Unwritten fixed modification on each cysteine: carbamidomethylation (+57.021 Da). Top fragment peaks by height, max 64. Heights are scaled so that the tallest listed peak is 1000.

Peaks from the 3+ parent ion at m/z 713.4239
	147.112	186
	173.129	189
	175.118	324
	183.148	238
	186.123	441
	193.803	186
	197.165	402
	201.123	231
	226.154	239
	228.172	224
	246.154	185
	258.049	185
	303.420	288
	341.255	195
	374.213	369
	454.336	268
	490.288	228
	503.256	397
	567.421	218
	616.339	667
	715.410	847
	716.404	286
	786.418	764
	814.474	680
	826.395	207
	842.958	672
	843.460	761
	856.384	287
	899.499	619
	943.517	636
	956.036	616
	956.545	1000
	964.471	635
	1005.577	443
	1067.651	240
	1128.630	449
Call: KVLLLGSGELGKEVVIEAQR 99%
Molecular formula: C95H168N26O29; Calculated mass: 2137.2471 Da; Source protein: Formate-dependent phosphoribosylglycinamide formyltransferase (purT, A0ABN3ZM55); Position in protein: 6-25; Species: Bacillus atrophaeus
Identified fragments: 175.12 y1, 186.12 int(GK), 228.17 b2, 341.26 b3, 374.21 y3, 454.34 b4, 503.26 y4, 567.42 b5, 616.34 y5, 715.41 y6, 786.42 y15(2+), 814.47 y7, 842.96 y16(2+), 843.46 y16(2+) 13C, 899.50 y17(2+), 943.52 y8, 956.04 y18(2+), 956.55 y18(2+) 13C, 1005.58 y19(2+), 1067.65 b11, 1128.63 y10

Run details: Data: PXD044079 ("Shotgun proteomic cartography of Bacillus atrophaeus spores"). The sample was obtained from Bacillus atrophaeus ATCC 9372. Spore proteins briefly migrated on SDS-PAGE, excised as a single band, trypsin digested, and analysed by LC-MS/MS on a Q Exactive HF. Digestion of the proteins employed trypsin. Acquired on Q Exactive HF.